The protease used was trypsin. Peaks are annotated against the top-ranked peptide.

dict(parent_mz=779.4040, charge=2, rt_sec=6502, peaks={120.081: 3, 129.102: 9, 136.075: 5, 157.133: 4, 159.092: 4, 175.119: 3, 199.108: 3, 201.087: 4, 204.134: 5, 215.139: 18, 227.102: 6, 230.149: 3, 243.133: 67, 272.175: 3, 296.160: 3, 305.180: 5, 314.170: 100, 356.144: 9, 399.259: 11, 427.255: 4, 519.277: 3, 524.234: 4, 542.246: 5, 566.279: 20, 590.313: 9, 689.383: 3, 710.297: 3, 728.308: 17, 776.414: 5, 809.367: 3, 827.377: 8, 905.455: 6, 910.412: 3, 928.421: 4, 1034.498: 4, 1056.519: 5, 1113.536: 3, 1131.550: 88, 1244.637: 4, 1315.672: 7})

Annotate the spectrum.
204.134 y2 +KG; 305.180 y3 +T; 519.277 y5 +DV; 590.313 y6 +A; 689.383 y7 +V; 776.414 y8 +S; 905.455 y9 +E; 1034.498 y10 +E; 1131.550 y11 +P; 566.279 y11++; 1244.637 y12 +L; 1315.672 y13 +A; 243.133 b2 +LE; 314.170 b3 +A; 427.255 b4 +L; 1113.536 y11-H2O; 296.160 b3-H2O; 215.139 a2; 399.259 a4; 199.108 PE-CO internal; 201.087 EA internal; 227.102 PE internal; 230.149 TK internal; 356.144 PEE internal; 542.246 PEESV internal

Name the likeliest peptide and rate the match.
LEALPEESVADVTKG (prob. 99%)

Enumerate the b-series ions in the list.
b2, b3 and b4.

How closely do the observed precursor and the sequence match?
Theoretical m/z = 779.4040, thus error = +0.1 ppm.

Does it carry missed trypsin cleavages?
The chain stayed uncut after K14, which makes 1.